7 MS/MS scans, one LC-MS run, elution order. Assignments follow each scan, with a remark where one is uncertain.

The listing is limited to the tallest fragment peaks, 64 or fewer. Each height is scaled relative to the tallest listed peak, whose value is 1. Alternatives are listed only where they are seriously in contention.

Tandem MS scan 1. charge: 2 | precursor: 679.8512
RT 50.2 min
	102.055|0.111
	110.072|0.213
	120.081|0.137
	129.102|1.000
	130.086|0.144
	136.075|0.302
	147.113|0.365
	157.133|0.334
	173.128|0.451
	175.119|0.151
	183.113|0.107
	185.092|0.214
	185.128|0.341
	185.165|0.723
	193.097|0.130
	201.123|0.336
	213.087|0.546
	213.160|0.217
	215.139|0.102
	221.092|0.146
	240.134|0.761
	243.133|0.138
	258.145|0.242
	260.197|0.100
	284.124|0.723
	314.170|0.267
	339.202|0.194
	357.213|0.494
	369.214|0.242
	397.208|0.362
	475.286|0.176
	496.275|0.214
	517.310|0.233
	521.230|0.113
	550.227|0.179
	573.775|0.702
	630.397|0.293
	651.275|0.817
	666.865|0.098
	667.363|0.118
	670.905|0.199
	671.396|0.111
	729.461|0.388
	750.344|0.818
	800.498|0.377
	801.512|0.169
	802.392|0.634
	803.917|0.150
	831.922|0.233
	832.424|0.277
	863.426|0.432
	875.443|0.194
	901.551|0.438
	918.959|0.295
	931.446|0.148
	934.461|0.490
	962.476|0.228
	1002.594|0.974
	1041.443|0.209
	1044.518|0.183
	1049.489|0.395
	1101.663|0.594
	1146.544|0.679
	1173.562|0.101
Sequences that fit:
1) ALELEPDNESLK isolated at M+1 (probable)
Elemental formula: C58H96N14O23; Bonds covered: 5 of 11; Source protein: SGTA homodimerisation domain-containing protein (A0A7M7R4I9); Residues whose order the peaks leave open: A1-L2, L4-E5, P6-S10
Fragment annotation:
ion	m/z
E immonium	102.055
y1-H2O	129.102
y1-NH3	130.086
y1	147.113
a2	157.133
b2	185.128
y2	260.197
b3	314.170
y7	802.392
y9	1044.518
y10	1173.562

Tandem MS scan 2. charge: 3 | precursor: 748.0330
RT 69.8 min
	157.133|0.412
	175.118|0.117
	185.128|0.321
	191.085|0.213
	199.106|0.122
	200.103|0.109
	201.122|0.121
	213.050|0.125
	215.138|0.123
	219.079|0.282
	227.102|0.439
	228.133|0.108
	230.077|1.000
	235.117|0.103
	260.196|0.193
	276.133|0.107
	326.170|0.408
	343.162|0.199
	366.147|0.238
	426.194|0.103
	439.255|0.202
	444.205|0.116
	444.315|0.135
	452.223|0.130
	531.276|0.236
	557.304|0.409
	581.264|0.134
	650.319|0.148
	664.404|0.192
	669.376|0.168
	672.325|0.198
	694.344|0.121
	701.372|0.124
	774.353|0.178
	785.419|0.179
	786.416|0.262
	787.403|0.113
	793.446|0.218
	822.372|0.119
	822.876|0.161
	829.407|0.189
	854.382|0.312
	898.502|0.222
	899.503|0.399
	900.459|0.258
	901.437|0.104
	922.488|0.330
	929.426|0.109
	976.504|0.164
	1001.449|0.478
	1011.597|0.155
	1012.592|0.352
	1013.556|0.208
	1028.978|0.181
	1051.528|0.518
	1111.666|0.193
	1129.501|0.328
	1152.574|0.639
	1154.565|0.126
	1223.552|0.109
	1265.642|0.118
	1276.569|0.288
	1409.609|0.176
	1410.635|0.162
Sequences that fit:
1) ALAQVNPHWDDETLFQEAR isolated at M+2 (possible)
2) ALAQVN[Deamidated]PHWDDETLFQEAR isolated at M+1 (unlikely)
The extra dalton could be deamidation or an isotope peak.
Fragment annotation for the leading candidate:
ion	m/z
a2	157.133
y1	175.118
b2	185.128
y5	650.319
y13^2	822.372
y13^2 13C	822.876
y10	1223.552
y11	1409.609

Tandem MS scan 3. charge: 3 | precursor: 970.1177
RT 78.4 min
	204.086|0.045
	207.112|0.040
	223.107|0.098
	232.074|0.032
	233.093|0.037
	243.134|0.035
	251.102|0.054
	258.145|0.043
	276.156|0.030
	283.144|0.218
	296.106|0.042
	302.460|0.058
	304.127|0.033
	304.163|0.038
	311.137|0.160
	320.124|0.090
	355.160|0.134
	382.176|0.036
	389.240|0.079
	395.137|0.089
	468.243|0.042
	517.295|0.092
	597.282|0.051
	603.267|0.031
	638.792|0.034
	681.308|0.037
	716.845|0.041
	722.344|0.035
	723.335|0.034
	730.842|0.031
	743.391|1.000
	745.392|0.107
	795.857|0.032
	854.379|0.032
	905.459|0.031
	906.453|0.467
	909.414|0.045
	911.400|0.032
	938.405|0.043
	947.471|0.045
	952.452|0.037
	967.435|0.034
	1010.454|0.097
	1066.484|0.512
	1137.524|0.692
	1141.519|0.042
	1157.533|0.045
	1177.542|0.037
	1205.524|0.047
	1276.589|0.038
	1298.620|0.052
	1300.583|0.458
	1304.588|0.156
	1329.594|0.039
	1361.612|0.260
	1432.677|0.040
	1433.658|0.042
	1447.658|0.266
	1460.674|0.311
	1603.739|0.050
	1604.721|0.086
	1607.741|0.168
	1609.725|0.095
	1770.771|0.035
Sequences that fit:
1) YSSITWTHDNVGVFYAC[Carbamidomethyl]YPEQLEK isolated at M+1 (confident)
Elemental formula: C133H187N31O41S; Bonds covered: 13 of 23; Source protein: Prolyl endopeptidase (A0A7M7LLY6); Residues whose order the peaks leave open: Y1-S2, S3-N10, P19-E20, E23-K24
Fragment annotation:
ion	m/z
a2	223.107
int(AC[Carbamidomethyl])	232.074
b2-H2O	233.093
int(LE)	243.134
b2	251.102
y2-H2O	258.145
y2	276.156
int(FY-CO)	283.144
int(GVF)	304.163
int(FY)	311.137
b3-H2O	320.124
int(PEQ)	355.160
int(FYA)	382.176
y3	389.240
int(YAC[Carbamidomethyl])	395.137
int(PEQL)	468.243
y4	517.295
int(PEQLE)	597.282
b10^2	603.267
b12^2	681.308
b13^2	730.842
y6	743.391
b14-NH3^2	795.857
y7	906.453
y8	1066.484
y9	1137.524
b10	1205.524
y21-H2O^2	1276.589
y10	1300.583
b11	1304.588
b12	1361.612
a13	1432.677
y11	1447.658
b13	1460.674
y13	1603.739
b14	1607.741

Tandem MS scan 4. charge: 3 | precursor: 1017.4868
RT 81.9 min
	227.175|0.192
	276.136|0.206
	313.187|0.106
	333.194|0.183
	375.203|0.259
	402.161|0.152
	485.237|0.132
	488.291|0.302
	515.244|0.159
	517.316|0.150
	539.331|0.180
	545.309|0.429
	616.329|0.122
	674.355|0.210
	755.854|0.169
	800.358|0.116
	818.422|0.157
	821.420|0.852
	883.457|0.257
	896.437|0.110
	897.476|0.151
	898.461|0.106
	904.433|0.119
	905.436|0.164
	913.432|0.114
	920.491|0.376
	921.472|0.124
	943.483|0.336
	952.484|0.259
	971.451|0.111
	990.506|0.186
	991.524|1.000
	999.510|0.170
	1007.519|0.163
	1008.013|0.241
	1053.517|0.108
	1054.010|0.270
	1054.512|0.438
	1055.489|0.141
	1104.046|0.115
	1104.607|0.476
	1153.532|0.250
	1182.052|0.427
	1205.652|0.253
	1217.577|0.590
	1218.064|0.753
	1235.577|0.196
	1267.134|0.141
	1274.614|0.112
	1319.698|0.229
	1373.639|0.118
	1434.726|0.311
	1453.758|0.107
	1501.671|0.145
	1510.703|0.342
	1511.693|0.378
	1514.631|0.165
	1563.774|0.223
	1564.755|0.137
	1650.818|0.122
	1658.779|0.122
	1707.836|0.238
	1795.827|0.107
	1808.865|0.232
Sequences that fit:
1) SITSNIAGPVYC[Carbamidomethyl]TAIEHGTSGDWDALWK isolated at M+1 (probable)
Elemental formula: C135H201N35O44S; Bonds covered: 9 of 27; Source protein: Aminopeptidase N (A0A7M7QIJ2); Residues whose order the peaks leave open: S1-I6, P9-V10, Y11-I15, E16-H17, G18-D22, W23-D24, A25-L26, W27-K28
Fragment annotation:
ion	m/z
y2	333.194
b5-H2O	485.237
y4	517.316
b6	616.329
y6	818.422
y18^2	1055.489
y20^2	1153.532
y21^2	1182.052
y22^2	1217.577
y11	1235.577
y13	1501.671

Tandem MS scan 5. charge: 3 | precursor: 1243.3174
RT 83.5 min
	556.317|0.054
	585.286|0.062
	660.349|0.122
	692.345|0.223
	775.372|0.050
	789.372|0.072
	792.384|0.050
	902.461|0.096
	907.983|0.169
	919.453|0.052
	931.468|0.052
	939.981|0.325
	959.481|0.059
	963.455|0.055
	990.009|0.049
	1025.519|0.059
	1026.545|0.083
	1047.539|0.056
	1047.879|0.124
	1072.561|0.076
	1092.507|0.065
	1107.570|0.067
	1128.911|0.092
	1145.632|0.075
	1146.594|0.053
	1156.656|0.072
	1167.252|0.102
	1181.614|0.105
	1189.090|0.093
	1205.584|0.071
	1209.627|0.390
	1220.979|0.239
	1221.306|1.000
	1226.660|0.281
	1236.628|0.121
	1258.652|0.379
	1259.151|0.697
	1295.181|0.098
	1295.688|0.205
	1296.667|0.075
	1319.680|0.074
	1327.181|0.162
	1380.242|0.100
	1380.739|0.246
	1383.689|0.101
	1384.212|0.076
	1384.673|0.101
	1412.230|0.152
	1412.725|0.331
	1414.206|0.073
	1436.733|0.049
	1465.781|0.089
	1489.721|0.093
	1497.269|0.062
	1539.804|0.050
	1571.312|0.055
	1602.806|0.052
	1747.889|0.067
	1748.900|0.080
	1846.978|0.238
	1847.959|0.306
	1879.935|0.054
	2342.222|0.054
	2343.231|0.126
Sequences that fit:
1) LLDQDFGIGLHPEQLAVPGILDQYYSPM[Oxidation]VRPAR isolated at M+3 (probable)
Elemental formula: C169H262N44O49S; Bonds covered: 10 of 32; Source protein: SHSP domain-containing protein (100118094, A0A7M7TCA2); Residues whose order the peaks leave open: L1-D5, P12-A16, P18-D22, Q23-R33
Fragment annotation:
ion	m/z
b5	585.286
y11-CH4SO^2	660.349
y11^2	692.345
b7	789.372
b8	902.461
y16-CH4SO^2	907.983
y16-NH3^2	931.468
y16^2	939.981
b9	959.481
b10	1072.561
b11	1209.627
p-CH4SO^3	1220.979
p-CH4SO^3 13C	1221.306
b23-H2O^2	1226.660
p-NH3^3	1236.628
y22^2	1258.652
y22^2 13C	1259.151
y23-CH4SO^2	1295.181
y23-CH4SO^2 13C	1295.688
y11-CH4SO	1319.680
y23^2	1327.181
y25-CH4SO^2	1380.242
y25-CH4SO^2 13C	1380.739
y11	1383.689
y25^2	1412.230
y25^2 13C	1412.725
y27^2	1497.269
b16	1747.889
b16 13C	1748.900
b17	1846.978
b22	2342.222
b22 13C	2343.231

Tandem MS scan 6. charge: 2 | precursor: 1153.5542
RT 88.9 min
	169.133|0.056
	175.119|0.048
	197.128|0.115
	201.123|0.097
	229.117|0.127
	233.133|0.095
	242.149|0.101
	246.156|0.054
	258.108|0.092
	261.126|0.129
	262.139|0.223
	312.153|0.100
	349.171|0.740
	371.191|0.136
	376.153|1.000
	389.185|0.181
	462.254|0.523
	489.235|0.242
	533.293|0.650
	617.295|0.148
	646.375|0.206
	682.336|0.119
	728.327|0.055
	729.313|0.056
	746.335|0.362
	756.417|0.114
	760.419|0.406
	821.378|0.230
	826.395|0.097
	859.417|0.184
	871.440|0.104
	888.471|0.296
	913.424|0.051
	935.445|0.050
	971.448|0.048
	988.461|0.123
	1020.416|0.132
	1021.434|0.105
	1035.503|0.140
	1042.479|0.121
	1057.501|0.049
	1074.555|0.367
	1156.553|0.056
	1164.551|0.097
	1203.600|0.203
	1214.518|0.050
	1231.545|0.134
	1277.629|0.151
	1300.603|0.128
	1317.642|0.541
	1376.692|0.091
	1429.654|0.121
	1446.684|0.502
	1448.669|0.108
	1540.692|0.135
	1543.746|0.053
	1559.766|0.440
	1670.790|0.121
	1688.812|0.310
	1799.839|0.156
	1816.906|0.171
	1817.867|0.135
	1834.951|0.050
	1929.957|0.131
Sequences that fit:
1) DLM[Oxidation]LQELENEWQNLALSDK isolated at M+1 (confident)
Elemental formula: C99H157N25O36S; Bonds covered: 16 of 18; Residues whose order the peaks leave open: D1-L2, D18-K19
Fragment annotation:
ion	m/z
a2	201.123
b2	229.117
int(LM[Oxidation]-CO)	233.133
int(LQ)	242.149
int(QE)	258.108
int(LM[Oxidation])	261.126
y2	262.139
b3-CH4SO	312.153
y3	349.171
int(LQE)	371.191
b3	376.153
int(M[Oxidation]LQ)	389.185
y4	462.254
b4	489.235
y5	533.293
b5	617.295
y6	646.375
b6-CH4SO	682.336
b6-H2O	728.327
b6-NH3	729.313
b6	746.335
y7	760.419
b7	859.417
y8-NH3	871.440
y8	888.471
b8-NH3	971.448
b8	988.461
y9	1074.555
y10	1203.600
b10-NH3	1214.518
b10	1231.545
y11-NH3	1300.603
y11	1317.642
y12-NH3	1429.654
y12	1446.684
y13	1559.766
y14-H2O	1670.790
y14	1688.812
y15-NH3	1799.839
y16	1929.957

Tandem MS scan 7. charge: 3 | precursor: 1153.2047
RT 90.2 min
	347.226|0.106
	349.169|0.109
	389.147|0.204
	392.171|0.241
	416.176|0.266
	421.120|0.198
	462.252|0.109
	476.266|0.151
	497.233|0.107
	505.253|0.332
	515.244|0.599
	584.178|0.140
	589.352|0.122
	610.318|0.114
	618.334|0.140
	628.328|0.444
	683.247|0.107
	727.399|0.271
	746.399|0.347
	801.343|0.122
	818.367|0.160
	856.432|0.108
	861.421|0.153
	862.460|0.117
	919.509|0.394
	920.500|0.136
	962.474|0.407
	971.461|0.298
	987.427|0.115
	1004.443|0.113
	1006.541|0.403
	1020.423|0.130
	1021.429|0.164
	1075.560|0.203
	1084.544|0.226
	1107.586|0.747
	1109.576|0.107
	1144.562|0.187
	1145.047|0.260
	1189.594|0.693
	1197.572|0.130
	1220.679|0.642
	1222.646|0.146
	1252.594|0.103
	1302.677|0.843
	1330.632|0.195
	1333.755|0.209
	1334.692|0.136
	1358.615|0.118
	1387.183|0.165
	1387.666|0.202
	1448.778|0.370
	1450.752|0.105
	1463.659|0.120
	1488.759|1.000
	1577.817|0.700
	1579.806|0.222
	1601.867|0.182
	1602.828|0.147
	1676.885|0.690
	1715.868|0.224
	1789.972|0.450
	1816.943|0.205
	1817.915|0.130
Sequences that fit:
1) MC[Carbamidomethyl]EYVLGVESPLIC[Carbamidomethyl]DILEHADDTYGIISDK isolated at M+2 (probable)
Elemental formula: C150H235N35O52S3; Bonds covered: 10 of 29; Residues whose order the peaks leave open: M1-E3, G7-V8, E9-S10, P11-L17, E18-H19, A20-I26, S28-K30
Fragment annotation:
ion	m/z
y3	349.169
b3	421.120
y4	462.252
b4	584.178
b5	683.247
y20^2	1144.562
y11	1197.572
y22^2	1252.594
y24^2	1330.632
y25^2	1387.183
y13	1463.659

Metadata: The origin of the sample is Nasonia vitripennis. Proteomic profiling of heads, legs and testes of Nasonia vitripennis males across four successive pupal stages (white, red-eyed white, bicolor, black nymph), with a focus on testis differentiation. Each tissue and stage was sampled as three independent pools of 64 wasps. Protease used: trypsin. Acquisition instrument: Q Exactive HF.